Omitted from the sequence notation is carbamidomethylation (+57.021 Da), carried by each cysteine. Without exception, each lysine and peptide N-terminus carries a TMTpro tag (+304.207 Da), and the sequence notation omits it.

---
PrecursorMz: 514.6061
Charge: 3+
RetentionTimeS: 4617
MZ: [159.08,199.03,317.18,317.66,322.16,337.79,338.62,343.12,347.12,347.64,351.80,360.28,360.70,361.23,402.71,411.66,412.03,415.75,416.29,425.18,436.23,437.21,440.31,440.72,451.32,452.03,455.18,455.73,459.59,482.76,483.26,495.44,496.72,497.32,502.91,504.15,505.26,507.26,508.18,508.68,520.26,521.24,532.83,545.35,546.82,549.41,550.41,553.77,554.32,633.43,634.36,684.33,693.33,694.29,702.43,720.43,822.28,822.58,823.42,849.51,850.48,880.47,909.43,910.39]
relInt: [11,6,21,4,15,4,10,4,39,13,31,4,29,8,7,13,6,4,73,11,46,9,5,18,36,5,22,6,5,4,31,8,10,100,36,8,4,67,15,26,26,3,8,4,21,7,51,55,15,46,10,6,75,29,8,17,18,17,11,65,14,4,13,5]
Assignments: {"322.16": "y2 +FR", "436.23": "y3 +N", "507.26": "y4 +A", "693.33": "y5 +W", "347.12": "y5^2+", "822.28": "y6 +E", "411.66": "y6^2+", "909.43": "y7 +S", "455.18": "y7^2+", "520.26": "b2 +TN", "633.43": "b3 +L", "720.43": "b4 +S", "849.51": "b5 +E", "425.18": "b5^2+", "553.77": "b7^2+ +WA", "684.33": "b9^2+ +NF", "402.71": "y6-18^2+", "702.43": "b4-18", "416.29": "b5-18^2+", "508.68": "prec-18^3+", "159.08": "imm(W)", "437.21": "y3 isotope", "508.18": "y4 isotope", "521.24": "b2 isotope", "634.36": "b3 isotope", "694.29": "y5 isotope", "850.48": "b5 isotope", "910.39": "y7 isotope"}
Interpretation: TNLSEWANFR
Reliability: 0.99
Alternatives: none
Formula: C63[13C]7H105N17[15N]2O20 | Calculated mass: 1540.7959 Da | Error: +0.4 ppm | Share of listed intensity explained: 57% | Protein's organism: Streptomyces formicae

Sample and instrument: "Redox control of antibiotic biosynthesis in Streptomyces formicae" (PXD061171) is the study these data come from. The sample comes from Streptomyces formicae. Conditions of this sample: material: whole-cell biomass; medium: SFM agar; time: 5 days growth. Proteolysis: trypsin. Acquisition: CID on Orbitrap Eclipse. Fragments were measured at unit resolution, so match them within 0.5 m/z.